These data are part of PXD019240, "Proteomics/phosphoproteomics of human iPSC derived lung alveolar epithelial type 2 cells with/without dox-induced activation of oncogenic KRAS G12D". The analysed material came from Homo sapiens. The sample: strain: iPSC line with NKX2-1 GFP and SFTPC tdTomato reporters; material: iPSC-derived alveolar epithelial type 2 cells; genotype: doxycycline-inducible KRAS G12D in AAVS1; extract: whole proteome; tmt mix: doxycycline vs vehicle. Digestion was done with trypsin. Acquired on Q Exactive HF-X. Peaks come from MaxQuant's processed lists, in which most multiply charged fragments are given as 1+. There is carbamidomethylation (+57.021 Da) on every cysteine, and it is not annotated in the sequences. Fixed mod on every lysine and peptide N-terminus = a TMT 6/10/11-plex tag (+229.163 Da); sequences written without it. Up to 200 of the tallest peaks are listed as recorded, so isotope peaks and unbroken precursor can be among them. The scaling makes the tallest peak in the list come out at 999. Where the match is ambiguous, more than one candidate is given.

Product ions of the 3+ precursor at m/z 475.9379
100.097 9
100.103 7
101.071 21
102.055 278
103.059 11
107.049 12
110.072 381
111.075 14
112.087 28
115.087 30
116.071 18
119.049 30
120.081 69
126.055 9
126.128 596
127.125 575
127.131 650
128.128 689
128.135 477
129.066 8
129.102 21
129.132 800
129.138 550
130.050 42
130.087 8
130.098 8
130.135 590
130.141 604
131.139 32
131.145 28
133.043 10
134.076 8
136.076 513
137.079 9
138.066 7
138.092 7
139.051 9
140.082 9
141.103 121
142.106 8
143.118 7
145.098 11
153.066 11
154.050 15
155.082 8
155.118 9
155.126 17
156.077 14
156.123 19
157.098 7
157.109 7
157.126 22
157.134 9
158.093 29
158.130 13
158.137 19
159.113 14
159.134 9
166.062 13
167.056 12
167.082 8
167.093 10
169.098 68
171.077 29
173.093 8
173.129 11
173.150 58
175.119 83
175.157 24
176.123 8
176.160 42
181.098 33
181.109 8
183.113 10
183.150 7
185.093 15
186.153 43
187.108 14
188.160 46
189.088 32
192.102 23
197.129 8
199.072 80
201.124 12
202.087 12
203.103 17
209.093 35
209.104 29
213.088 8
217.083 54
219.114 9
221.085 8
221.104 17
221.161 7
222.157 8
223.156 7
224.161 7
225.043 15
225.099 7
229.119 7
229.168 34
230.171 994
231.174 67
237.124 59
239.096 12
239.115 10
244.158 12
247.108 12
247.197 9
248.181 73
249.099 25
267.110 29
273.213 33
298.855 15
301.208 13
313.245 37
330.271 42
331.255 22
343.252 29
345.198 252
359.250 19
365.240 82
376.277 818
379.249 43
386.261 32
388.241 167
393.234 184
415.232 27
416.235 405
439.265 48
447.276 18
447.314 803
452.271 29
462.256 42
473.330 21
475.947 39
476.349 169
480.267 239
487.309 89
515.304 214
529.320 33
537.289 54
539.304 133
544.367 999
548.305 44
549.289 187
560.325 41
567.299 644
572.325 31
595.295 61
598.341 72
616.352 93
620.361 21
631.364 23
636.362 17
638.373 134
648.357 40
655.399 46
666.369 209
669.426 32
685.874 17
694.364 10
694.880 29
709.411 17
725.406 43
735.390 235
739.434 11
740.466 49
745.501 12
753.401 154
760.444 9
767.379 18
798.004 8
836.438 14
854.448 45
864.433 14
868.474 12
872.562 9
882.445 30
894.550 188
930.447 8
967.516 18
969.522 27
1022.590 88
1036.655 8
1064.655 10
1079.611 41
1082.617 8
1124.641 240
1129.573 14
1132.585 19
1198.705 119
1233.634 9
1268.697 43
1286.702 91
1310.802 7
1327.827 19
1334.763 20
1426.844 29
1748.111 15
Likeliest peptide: YSSVSEPAK
Match probability: 99%
PTMs: only the fixed ones | Theoretical neutral mass: 1424.7917 Da | Taxon: Homo sapiens | Precursor neutral mass: 1424.792 Da | Residues the ladder does not order: none
Ion assignments: 102.055 imm(E), 103.059 imm(E) iso1, 126.128 tag reporter, 127.125 tag reporter, 127.131 tag reporter, 128.128 tag reporter, 128.135 tag reporter, 129.132 tag reporter, 129.138 tag reporter, 130.135 tag reporter, 130.141 tag reporter, 131.139 tag reporter, 131.145 tag reporter, 136.076 imm(Y), 137.079 imm(Y) iso1, 141.103 int(PA-CO), 142.106 int(PA-CO) iso1, 159.113 int(SV-CO), 169.098 int(PA), 187.108 int(SV), 189.088 int(SE-CO), 199.072 int(SE-H2O), 217.083 int(SE), 230.171 cleaved tag, 231.174 cleaved tag iso1, 345.198 y(8)(3+), 359.250 y(1)-NH3, 365.240 a(1), 376.277 y(1), 393.234 b(1), 447.314 y(2), 452.271 a(2), 462.256 b(2)-H2O, 480.267 b(2), 539.304 a(3), 544.367 y(3), 549.289 b(3)-H2O, 567.299 b(3), 638.373 a(4), 648.357 b(4)-H2O, 655.399 y(4)-H2O, 666.369 b(4), 725.406 a(5), 735.390 b(5)-H2O, 753.401 b(5), 760.444 y(5), 854.448 a(6), 864.433 b(6)-H2O, 882.445 b(6)